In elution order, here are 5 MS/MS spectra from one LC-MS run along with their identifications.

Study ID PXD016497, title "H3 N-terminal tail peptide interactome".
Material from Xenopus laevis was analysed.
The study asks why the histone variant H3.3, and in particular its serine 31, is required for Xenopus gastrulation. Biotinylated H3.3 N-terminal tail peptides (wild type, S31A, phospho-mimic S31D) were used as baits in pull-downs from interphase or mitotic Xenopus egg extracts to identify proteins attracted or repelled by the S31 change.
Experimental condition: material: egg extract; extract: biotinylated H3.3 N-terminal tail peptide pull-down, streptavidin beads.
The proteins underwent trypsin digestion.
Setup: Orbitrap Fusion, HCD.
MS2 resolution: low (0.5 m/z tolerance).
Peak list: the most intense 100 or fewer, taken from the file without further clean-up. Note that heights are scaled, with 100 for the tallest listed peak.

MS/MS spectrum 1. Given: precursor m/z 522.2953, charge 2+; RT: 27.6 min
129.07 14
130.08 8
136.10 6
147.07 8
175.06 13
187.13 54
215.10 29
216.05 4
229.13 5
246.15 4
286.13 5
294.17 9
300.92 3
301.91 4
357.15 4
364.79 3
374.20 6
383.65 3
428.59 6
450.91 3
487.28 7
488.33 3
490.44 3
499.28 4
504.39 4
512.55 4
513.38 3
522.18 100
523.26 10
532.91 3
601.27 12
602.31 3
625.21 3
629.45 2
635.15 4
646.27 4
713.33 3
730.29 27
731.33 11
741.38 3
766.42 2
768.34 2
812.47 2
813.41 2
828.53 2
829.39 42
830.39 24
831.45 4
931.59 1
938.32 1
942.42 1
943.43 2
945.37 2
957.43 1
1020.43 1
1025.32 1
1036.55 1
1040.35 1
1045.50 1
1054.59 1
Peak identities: 175.06 y1, 187.13 a2, 215.10 b2, 229.13 y2-NH3, 246.15 y2, 286.13 a3, 357.15 y3-NH3, 374.20 y3, 487.28 y4, 488.33 y4 isotope, 601.27 y5, 602.31 y5 isotope, 713.33 y6-NH3, 730.29 y6, 731.33 y6 isotope, 812.47 y7-NH3, 829.39 y7, 830.39 y7 isotope
Proposed sequence: TLVENLQAR (very strong)

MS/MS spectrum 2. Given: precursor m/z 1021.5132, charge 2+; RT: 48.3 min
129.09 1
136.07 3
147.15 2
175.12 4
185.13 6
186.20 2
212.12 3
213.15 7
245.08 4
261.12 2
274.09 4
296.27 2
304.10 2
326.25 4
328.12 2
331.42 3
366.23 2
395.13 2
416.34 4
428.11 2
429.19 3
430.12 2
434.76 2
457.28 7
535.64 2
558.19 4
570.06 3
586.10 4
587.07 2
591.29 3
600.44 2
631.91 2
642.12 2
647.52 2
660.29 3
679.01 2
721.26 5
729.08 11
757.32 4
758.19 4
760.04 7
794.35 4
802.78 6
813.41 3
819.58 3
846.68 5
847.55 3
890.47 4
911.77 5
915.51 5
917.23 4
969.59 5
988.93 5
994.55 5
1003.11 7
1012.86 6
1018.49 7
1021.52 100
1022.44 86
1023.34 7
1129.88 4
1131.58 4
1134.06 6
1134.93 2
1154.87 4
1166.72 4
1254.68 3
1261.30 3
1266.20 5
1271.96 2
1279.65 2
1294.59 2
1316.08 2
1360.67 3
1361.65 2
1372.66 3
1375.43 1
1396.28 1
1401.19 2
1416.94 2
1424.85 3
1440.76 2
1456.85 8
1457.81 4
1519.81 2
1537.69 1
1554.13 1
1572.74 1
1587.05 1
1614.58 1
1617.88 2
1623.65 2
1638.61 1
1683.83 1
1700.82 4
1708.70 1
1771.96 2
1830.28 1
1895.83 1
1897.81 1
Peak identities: 129.09 y1-H2O, 147.15 y1, 185.13 a2, 213.15 b2, 429.19 a4, 457.28 b4, 600.44 y5, 729.08 y13^2, 915.51 y8, 1012.86 precursor-H2O^2, 1018.49 y9, 1131.58 y10, 1456.85 y13, 1457.81 y13 isotope, 1700.82 y15, 1895.83 b17
Proposed sequence: IVEDEPNNICEADRIAIK (very strong)

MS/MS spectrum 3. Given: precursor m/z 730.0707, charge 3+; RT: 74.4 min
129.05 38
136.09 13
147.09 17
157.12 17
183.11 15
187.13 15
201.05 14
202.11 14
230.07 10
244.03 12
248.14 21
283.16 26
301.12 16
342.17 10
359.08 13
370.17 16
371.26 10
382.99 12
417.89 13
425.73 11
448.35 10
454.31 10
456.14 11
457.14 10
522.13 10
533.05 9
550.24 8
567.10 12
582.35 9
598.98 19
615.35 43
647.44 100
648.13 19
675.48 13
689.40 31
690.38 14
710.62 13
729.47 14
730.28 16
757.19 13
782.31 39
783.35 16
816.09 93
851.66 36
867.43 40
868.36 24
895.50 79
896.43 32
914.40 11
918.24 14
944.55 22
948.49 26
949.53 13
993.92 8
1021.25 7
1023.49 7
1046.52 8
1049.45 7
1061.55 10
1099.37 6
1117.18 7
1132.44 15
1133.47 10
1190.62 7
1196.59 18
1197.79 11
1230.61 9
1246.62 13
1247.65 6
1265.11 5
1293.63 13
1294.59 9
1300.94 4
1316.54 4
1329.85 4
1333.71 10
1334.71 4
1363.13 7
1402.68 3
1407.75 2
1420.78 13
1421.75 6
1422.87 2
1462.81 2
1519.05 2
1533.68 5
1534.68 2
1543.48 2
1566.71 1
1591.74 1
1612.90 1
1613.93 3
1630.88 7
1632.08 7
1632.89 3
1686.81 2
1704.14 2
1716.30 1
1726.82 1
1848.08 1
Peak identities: 129.05 y1-H2O, 147.09 y1, 283.16 b3-H2O, 301.12 b3, 370.17 b4-H2O, 550.24 y4, 615.35 y11-NH3^2 or y11-H2O^2, 816.09 y15^2, 851.66 y16^2, 944.55 y18^2, 948.49 y8, 949.53 y8 isotope, 993.92 y19^2, 1061.55 y9, 1246.62 y11, 1247.65 y11 isotope, 1333.71 y12, 1334.71 y12 isotope, 1402.68 y13-H2O, 1420.78 y13, 1421.75 y13 isotope, 1533.68 y14, 1534.68 y14 isotope, 1613.93 y15-NH3, 1630.88 y15, 1632.08 y15 isotope
Proposed sequence: NSVSVAPLSSGQLGLLDQFKK (very strong)

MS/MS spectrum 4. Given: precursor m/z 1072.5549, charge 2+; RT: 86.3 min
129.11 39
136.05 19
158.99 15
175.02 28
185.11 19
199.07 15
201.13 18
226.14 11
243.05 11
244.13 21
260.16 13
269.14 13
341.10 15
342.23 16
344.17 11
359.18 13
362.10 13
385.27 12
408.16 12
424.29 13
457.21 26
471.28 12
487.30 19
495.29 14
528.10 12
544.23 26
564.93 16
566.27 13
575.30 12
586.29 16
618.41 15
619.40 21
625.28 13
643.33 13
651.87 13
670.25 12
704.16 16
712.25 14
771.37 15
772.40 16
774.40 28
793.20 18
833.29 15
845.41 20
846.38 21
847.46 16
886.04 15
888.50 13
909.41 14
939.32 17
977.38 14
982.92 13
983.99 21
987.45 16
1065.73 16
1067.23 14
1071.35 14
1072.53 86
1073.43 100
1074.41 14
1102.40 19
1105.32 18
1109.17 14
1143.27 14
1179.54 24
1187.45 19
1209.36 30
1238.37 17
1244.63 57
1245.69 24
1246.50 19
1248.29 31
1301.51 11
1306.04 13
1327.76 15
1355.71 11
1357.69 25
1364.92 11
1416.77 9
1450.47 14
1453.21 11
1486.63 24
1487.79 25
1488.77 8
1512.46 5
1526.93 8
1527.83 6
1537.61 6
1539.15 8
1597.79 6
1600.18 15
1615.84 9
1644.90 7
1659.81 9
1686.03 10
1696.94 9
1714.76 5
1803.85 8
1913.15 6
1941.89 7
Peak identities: 175.02 y1, 185.11 a2, 342.23 b3, 487.30 y4, 618.41 y5, 774.40 y7, 845.41 y8, 1187.45 y11, 1244.63 y12, 1245.69 y12 isotope, 1357.69 y13, 1486.63 y14, 1487.79 y14 isotope, 1597.79 y15-NH3
Proposed sequence: VIESTQELGNDLAGVMALQR (very strong)

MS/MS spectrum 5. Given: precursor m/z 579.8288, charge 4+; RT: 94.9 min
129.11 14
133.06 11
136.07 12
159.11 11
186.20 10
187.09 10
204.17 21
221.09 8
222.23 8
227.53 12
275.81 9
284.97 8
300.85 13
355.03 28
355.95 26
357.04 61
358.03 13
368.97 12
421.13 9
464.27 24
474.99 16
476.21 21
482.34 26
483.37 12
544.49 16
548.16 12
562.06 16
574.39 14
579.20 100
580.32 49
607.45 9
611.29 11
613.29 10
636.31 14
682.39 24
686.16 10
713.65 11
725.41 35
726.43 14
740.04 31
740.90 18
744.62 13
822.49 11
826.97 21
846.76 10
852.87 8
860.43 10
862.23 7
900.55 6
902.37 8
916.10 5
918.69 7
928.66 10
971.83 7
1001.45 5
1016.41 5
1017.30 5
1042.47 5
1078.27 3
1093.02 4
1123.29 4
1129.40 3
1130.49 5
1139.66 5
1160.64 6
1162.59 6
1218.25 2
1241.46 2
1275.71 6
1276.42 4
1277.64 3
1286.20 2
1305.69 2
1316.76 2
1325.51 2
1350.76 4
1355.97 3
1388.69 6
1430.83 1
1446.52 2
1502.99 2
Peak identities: 129.11 y1-H2O, 136.07 b2^2, 159.11 y3^2, 186.20 y2-H2O, 204.17 y2, 464.27 y4, 482.34 b4, 611.29 b5, 682.39 y12^2, 725.41 b6, 726.43 b6 isotope, 740.04 y13^2, 826.97 b14^2, 1093.02 y19-H2O^2
Proposed sequence: LRVIENLDSLRDLDSLFLGK (very strong)